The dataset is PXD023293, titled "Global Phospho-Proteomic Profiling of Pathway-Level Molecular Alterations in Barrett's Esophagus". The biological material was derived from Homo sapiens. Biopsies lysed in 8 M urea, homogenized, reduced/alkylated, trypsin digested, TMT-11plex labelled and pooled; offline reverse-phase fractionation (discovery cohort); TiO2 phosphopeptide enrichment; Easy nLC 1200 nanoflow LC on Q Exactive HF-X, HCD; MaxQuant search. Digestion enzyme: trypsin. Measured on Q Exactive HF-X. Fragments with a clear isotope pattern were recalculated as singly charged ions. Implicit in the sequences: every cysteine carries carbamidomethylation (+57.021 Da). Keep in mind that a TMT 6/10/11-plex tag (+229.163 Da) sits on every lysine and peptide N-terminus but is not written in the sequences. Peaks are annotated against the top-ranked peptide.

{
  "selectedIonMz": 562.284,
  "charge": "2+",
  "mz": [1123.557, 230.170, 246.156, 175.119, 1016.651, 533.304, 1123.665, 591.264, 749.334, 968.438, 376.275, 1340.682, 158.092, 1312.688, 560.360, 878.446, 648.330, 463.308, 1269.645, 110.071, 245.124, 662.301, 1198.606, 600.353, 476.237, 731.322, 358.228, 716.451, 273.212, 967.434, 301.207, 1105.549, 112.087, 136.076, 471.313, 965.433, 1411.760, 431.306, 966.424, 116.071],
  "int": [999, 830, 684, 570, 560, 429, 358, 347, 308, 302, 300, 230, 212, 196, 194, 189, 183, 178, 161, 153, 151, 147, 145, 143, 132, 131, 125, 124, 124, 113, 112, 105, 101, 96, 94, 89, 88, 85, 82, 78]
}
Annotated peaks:
175.119 → y1
533.304 → y5
648.330 → y6
476.237 → b2
591.264 → b3
662.301 → b4
749.334 → b5
158.092 → y1-NH3
245.124 → y2-NH3
731.322 → b5-H2O
1123.557 → prec
112.087 → R-NH3 immonium
230.170 → whole tag
Assignment: MDDASISR, very strong, 98%
Formula: C42[13C]4H79N12[15N]O17S | Bonds covered: 5 of 7 | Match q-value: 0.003 | From protein: Protein mono-ADP-ribosyltransferase PARP4 (PARP4, Q9UKK3) | Protein positions: 1653-1660 | Organism: Homo sapiens